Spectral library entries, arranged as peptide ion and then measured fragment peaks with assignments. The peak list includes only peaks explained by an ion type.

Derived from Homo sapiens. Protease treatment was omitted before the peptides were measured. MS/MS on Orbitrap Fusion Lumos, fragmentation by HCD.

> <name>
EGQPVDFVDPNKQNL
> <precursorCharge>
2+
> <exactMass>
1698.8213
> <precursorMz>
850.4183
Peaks
120.081,"71" = imm F
169.061,"215" = b(2)-18
169.134,"350" = int(PV-28)
186.087,"309" = int(GQ)
197.128,"156" = int(PV)
212.102,"114" = int(PN)
226.118,"90" = int(QP)
229.118,"114" = y(2)-17
246.145,"101" = y(2)
287.135,"64" = a(3)
297.119,"439" = b(3)-18
312.155,"504" = int(PVD)
315.130,"270" = b(3)
340.198,"282" = int(PNK)
356.192,"117" = y(3)-18
394.172,"90" = b(4)-18
455.225,"96" = int(DPNK)
459.223,"264" = int(PVDF)
468.256,"185" = int(PNKQ)
493.241,"117" = b(5)-18
502.299,"171" = y(4)
511.249,"75" = b(5)
558.294,"100" = int(PVDFV)
582.299,"150" = int(PNKQN)
608.267,"121" = b(6)-18
673.319,"396" = int(PVDFVD)
693.356,"90" = y(12)^2+
693.861,"95" = y(12)^2+ isotope
696.367,"334" = y(6)-17
713.395,"999" = y(6)
811.402,"151" = y(7)-17
828.421,"367" = y(7)
927.487,"91" = y(8)
1074.559,"198" = y(9)
1172.552,"110" = y(10)-17
1189.585,"329" = y(10)
1288.656,"71" = y(11)
1368.676,"107" = y(12)-17
1385.706,"490" = y(12)
How sure: very strong, 99%

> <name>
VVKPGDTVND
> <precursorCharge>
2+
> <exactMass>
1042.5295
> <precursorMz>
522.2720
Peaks
134.045,"118" = y(1)
155.081,"53" = int(PG)
171.149,"839" = a(2)
199.144,"314" = b(2)
230.077,"70" = y(2)-18
231.061,"429" = y(2)-17
248.088,"746" = y(2)
270.108,"127" = int(PGD)
349.198,"52" = b(7)^2+
371.156,"113" = int(PGDT)
398.203,"56" = int(KPGD)
470.224,"233" = int(PGDTV)
513.262,"84" = precursor-18^2+
584.266,"87" = int(PGDTVN)
596.341,"54" = b(6)
679.378,"114" = b(7)-18
697.388,"387" = b(7)
700.279,"196" = y(7)-17
717.306,"570" = y(7)
778.448,"82" = b(8)-18
796.456,"428" = b(8)
827.390,"97" = y(8)-18
828.374,"404" = y(8)-17
845.399,"999" = y(8)
910.501,"62" = b(9)
927.446,"96" = y(9)-17
944.469,"212" = y(9)
How sure: very strong, 99%

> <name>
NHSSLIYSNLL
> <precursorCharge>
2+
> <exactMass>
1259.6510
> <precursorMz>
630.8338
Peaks
132.102,"42" = y(1)
136.076,"429" = imm Y
200.140,"104" = int(NL-28)
202.082,"121" = int(SN)
228.134,"46" = int(NL)
233.092,"47" = int(YS-18)
235.083,"37" = b(2)-17
245.186,"142" = y(2)
251.102,"46" = int(YS)
252.109,"152" = b(2)
315.167,"70" = int(SNL)
339.141,"38" = b(3)
347.135,"70" = int(YSN-18)
365.146,"132" = int(YSN)
408.164,"37" = b(4)-18
408.206,"74" = b(7)^2+
426.174,"81" = b(4)
442.717,"57" = b(8)-18^2+
478.230,"44" = int(IYSN)
511.263,"45" = a(5)
521.247,"169" = b(5)-18
539.258,"356" = b(5)
556.776,"46" = b(10)-17^2+
565.286,"70" = b(10)^2+
592.299,"47" = y(5)-17
624.348,"104" = a(6)
634.331,"53" = b(6)-18
635.319,"71" = b(6)-17
652.342,"999" = b(6)
787.409,"34" = a(7)
798.383,"58" = b(7)-17
815.405,"360" = b(7)
884.426,"281" = b(8)-18
902.439,"170" = b(8)
988.485,"69" = a(9)
998.469,"272" = b(9)-18
1016.481,"456" = b(9)
1129.557,"70" = b(10)
How sure: very strong, 99%